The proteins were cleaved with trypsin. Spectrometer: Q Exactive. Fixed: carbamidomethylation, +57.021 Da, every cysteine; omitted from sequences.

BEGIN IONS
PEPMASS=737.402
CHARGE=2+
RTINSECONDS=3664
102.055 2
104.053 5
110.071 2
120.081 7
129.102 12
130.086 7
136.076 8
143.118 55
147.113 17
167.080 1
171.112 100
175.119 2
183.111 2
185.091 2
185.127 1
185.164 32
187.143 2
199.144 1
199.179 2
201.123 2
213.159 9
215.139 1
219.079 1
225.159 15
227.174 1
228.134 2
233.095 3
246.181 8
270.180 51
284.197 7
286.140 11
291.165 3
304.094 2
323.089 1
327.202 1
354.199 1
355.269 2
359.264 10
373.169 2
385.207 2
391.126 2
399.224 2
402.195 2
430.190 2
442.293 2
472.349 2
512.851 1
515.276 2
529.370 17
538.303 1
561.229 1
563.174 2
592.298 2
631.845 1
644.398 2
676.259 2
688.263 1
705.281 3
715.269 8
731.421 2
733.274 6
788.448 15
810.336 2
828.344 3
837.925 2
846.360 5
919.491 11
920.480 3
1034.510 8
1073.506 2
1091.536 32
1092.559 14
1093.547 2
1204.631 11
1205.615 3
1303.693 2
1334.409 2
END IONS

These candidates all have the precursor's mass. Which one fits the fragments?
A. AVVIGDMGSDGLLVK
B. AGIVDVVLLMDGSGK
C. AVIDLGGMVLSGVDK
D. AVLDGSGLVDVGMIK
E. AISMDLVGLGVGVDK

Chosen: A (AVVIGDMGSDGLLVK).

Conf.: firm
Peak labels: {"y(1)": 147.11, "y(2)": 246.18, "y(3)": 359.26, "y(4)": 472.35, "y(5)": 529.37, "y(6)": 644.40, "y(7)": 731.42, "y(8)": 788.45, "y(9)": 919.49, "y(10)": 1034.51, "y(11)": 1091.54, "y(12)": 1204.63, "y(13)": 1303.69, "b(2)": 171.11, "b(3)": 270.18, "y(1)-H2O": 129.10, "y(1)-NH3": 130.09, "a(2)": 143.12, "int. VI-CO": 185.16, "int. VV": 199.14, "int. LL-CO": 199.18, "int. VI": 213.16, "int. LL": 227.17, "int. GLL": 284.20, "int. IGD": 286.14, "int. GDM": 304.09, "int. SDGL": 373.17, "int. VIGD": 385.21, "int. DMGS": 391.13, "int. DGLL": 399.22, "imm(M)": 104.05}